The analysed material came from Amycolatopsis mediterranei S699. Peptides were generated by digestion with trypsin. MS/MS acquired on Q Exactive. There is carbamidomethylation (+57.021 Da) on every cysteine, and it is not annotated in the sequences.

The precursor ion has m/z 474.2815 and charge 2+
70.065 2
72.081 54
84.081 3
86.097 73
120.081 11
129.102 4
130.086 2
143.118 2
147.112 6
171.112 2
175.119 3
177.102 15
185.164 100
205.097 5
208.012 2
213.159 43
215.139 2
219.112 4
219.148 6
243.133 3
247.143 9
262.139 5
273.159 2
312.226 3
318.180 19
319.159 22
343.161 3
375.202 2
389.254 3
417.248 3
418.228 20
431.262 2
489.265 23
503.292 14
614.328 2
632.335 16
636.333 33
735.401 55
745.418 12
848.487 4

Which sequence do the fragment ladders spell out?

Precursor neutral mass is 946.548 Da (m/z 474.2815, charge state 2+).

Beginning at water plus a proton (19.018), read the y ions from the C-terminus:
y1 147.112: +128.094 = K
y2 262.139: +115.027 = D
y3 319.159: +57.020 = G
y4 418.228: +99.069 = V
y5 489.265: +71.037 = A
y6 636.333: +147.068 = F
y7 735.401: +99.068 = V
y8 848.487: +113.086 = L/I
The gap from the last y ion to the whole peptide (MH+) is 99.07, which corresponds to V

b ions in order from the N-terminus, measured from a proton (1.007):
b2 213.159: +212.152 = a gap that fits L/I + V (order open)
b3 312.226: +99.067 = V

The matched sequence, VIVFAVGDK, has a theoretical mass of 946.549 Da. The ladders do not distinguish L from I.

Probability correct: 0.99
Interpreted peaks: a2 at 185.164, Imm-L/I at 86.097, y7 at 735.401, Imm-V at 72.081, b2 at 213.159, y6 at 636.333, y5 at 489.265, y3 at 319.159, y4 at 418.228, Imm-F at 120.081, VF internal at 247.143, y1 at 147.112, VF-CO internal at 219.148, y2 at 262.139, y8 at 848.487, y1-H2O at 129.102, FA internal at 219.112, b3 at 312.226, AVGD internal at 343.161, Imm-K-NH3 at 84.081, VFAV internal at 417.248, AV-CO internal at 143.118, IVFA internal at 431.262, FAVG internal at 375.202, AV internal at 171.112, y1-NH3 at 130.086
Likely interfering peptide: GFLESQLR, 2+, precursor 475.26. Ions: y1 at 175.119, b2 at 205.097, b3 at 318.180, y4 at 503.292, y5 at 632.335, y6 at 745.418